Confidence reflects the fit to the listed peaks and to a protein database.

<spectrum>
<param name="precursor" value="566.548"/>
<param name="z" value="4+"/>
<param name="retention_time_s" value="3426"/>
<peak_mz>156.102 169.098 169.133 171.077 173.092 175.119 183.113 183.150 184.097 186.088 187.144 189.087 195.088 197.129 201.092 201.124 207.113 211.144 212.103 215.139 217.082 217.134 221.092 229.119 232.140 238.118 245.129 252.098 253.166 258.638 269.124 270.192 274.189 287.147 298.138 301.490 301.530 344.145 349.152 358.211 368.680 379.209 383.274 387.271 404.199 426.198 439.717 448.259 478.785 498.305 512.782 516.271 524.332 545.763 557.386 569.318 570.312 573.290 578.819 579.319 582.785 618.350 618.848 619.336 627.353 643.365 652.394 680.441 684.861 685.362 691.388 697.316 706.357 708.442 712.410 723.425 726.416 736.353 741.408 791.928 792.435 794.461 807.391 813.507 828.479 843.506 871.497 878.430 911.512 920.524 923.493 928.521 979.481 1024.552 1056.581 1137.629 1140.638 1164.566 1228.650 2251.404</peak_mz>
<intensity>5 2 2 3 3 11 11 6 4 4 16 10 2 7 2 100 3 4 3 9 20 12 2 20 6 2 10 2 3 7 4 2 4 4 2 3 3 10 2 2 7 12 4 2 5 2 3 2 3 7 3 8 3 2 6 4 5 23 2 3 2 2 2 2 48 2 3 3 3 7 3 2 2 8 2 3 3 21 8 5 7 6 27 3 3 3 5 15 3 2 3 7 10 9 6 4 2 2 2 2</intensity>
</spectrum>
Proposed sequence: DLDLLRPIYGQTAAYGHFGR - 0.99
Modified residues: none
Elemental formula: C103H155N29O29
Calculated monoisotopic mass: 2262.1546 Da
Share of listed intensity explained: 50%
Backbone bonds with an ion: 15 of 19
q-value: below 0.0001
Protein: S-adenosylmethionine synthase (samII, Q05H71)
Residues: 361-380
Taxon: Streptomyces peucetius
Precursor neutral mass: 2262.163 Da
Order taken from the database: D1-L2, P7-Y9
Identified fragments:
a2	201.124
y7	807.391
y5	573.290
y6	736.353
b2	229.119
y8	878.430
y3	379.209
y1	175.119
b3	344.145
y9	979.481
y4	516.271
y4++	258.638
y6++	368.680
internal DLLR	498.305
internal PI-CO	183.150
y2	232.140
b5	570.312
y7++	404.199
y5++	287.147
internal GQ	186.088
internal PI	211.144
b12-NH3++	684.861
internal TA	173.092
b6	726.416
y8++	439.717
internal YGQ	349.152
y11	1164.566
internal LR	270.192
internal YG	221.092
y10-NH3++	545.763
y11++	582.785
internal GH	195.088
b10++	578.819
Apparently also in the isolation window: SEVPFITEAAQHLVR (3+, m/z 566.31): b2 217.082, y2 274.189, y3 387.271, y4 524.332, y5 652.394, y6 723.425, y7 794.461, y9 1024.552

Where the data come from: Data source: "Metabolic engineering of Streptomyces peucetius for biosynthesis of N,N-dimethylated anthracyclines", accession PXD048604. Organism of origin: Streptomyces peucetius subsp. caesius. Protein cleavage by trypsin. Instrument: Q Exactive HF (fragmentation by HCD).